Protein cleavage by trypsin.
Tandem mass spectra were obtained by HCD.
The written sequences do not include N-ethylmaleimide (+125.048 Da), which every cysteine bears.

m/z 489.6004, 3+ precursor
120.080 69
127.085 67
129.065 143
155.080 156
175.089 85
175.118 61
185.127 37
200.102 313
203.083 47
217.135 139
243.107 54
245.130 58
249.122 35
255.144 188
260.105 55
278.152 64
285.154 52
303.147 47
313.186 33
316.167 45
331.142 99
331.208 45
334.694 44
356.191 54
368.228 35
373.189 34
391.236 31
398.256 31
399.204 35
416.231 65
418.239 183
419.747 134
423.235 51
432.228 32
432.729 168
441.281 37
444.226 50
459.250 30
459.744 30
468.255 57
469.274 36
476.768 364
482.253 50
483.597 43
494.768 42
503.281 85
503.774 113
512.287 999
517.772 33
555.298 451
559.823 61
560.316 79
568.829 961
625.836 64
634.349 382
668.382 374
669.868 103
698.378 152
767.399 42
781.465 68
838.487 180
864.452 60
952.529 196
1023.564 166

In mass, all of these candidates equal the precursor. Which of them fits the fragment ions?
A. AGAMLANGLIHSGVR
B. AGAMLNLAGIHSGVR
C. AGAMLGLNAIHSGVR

A

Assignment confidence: 99%
Fragment annotation:
b2	129.065
internal-AM-CO	175.089
y1	175.118
internal-LA	185.127
b3	200.102
internal-AM	203.083
internal-ML-CO	217.135
internal-ANG	243.107
internal-ML	245.130
internal-GAM	260.105
y5++	278.152
internal-NGL	285.154
a4	303.147
internal-AML	316.167
b4	331.142
y3	331.208
y6++	334.694
internal-LANG	356.191
internal-GAML	373.189
y7++	391.236
a5	416.231
y4	418.239
y8++	419.747
y12+++	423.235
b5	444.226
y9-NH3++	468.255
y9++	476.768
p-H2O+++	483.597
y10-H2O++	503.281
y10-NH3++	503.774
y10++	512.287
y5	555.298
y11-H2O++	559.823
y11-NH3++	560.316
y11++	568.829
y12-NH3++	625.836
y12++	634.349
y6	668.382
y13++	669.868
y14++	698.378
y7	781.465
y8	838.487
y9	952.529
y10	1023.564